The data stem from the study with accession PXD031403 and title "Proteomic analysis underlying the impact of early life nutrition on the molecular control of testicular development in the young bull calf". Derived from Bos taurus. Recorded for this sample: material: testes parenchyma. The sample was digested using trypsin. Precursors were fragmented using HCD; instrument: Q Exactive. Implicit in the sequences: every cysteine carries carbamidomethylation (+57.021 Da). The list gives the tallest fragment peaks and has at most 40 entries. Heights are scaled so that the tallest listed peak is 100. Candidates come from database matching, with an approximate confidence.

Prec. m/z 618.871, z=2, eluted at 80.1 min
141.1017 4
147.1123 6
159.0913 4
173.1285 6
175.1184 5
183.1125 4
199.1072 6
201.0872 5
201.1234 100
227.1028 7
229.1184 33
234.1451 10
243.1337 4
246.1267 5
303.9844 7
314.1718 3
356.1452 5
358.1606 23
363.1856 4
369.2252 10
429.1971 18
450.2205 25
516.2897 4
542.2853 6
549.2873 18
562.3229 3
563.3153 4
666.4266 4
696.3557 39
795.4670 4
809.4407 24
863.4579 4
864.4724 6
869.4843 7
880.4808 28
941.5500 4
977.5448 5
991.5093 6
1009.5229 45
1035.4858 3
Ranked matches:
  LSQLEALLPPR: 99%
Modified residues: none; Theoretical neutral mass: 1235.7238 Da; Intensity explained: 28%; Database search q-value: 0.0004; Protein match: DnaJ heat shock protein family (Hsp40) member A4 (DNAJA4, F1N6Q0); Organism: Bos taurus; Observed mass: 1235.727 Da; Order not shown by the fragments: Q3-L4, A6-L8
Labelled peaks: a2 at 173.1285; y1 at 175.1184; b2-H2O at 183.1125; b2 at 201.1234; internal-LEA at 314.1718; y3 at 369.2252; y10++ at 562.3229; y6 at 666.4266; y7 at 795.4670